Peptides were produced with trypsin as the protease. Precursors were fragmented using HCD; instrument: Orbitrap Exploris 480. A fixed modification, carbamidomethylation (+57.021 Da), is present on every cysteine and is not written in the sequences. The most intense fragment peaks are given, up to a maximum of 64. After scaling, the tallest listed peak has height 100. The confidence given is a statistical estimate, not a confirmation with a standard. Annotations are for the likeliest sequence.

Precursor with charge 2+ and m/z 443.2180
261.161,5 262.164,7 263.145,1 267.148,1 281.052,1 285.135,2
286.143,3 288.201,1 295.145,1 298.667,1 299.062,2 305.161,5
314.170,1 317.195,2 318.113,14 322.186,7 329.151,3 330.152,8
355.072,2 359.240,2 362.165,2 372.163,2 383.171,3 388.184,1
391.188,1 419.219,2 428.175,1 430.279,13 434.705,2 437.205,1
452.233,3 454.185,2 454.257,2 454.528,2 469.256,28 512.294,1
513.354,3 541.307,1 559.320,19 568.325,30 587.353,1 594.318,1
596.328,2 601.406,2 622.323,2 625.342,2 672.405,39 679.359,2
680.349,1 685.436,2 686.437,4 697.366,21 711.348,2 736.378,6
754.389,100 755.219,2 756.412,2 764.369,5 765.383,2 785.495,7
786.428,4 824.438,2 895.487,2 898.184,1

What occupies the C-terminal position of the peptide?
Residue: arginine (R).

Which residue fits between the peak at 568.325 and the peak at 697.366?
Taking the difference yields 129.041, in agreement with glutamate (E), residue mass 129.043.

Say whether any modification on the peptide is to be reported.
None to report.

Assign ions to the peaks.
322.186 is y2, 469.256 is y3, 568.325 is y4, 697.366 is y5, 754.389 is y6, 318.113 is b3, 305.161 is y2-NH3, 452.233 is y3-NH3, 679.359 is y5-H2O, 736.378 is y6-H2O, 434.705 is parent-NH3(2+), 267.148 is int. FF-CO, 286.143 is int. GEV, 295.145 is int. FF

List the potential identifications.
MGEVFFR, 99%
Another precursor seems to contribute: VLLEAALR (2+, m/z 442.78): 288.201 is y2, 359.240 is y3, 430.279 is y4, 559.320 is y5, 672.405 is y6